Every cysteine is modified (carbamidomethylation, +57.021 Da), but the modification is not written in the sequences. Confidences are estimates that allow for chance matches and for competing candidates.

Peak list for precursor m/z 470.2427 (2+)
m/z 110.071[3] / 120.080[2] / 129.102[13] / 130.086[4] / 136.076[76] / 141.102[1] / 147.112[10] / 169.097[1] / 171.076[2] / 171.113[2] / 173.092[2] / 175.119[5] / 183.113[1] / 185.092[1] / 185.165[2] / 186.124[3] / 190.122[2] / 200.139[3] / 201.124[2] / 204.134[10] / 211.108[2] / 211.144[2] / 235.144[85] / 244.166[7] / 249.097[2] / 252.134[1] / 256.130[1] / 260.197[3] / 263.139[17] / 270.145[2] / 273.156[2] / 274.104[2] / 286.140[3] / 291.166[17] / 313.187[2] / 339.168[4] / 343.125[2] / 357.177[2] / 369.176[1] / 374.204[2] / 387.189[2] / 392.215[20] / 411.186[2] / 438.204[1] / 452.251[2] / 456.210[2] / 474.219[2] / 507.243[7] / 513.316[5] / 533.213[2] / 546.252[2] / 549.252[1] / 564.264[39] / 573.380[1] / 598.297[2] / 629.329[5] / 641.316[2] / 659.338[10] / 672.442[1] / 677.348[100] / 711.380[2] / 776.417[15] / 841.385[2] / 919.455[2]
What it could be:
- YVLGDTSGK: secure, 99%
Mods: none
Chemical formula: C41H66N10O15
Calculated mass: 938.4709 Da
Error: -0.1 ppm
Matched intensity: 83%
Source protein: Mitochondrial 2-oxoglutarate/malate carrier protein (g.40966, A0A1B6FLT0)
Position in protein: 299-307
Observed mass: 938.471 Da
Stretches of unproven order: none
Peak annotations: {"147.112": "y1+", "204.134": "y2+", "291.166": "y3+", "392.215": "y4+", "507.243": "y5+", "564.264": "y6+", "677.348": "y7+", "776.417": "y8+", "263.139": "b2+", "129.102": "y1-H2O+", "130.086": "y1-NH3+", "186.124": "y2-H2O+", "273.156": "y3-H2O+", "374.204": "y4-H2O+", "546.252": "y6-H2O+", "659.338": "y7-H2O+", "235.144": "a2+", "171.113": "int(LG)", "274.104": "int(GDT)", "286.140": "int(LGD)", "387.189": "int(LGDT)", "136.076": "imm(Y)"}

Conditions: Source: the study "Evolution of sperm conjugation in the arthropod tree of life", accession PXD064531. Experimental condition: organism: Cuerna striata; material: spermatostyles (pooled from several males); extract: SDS-PAGE gel slice, in-gel tryptic digest; fraction: gel slice 2. The proteins underwent trypsin digestion. Acquisition instrument: Orbitrap Fusion Lumos.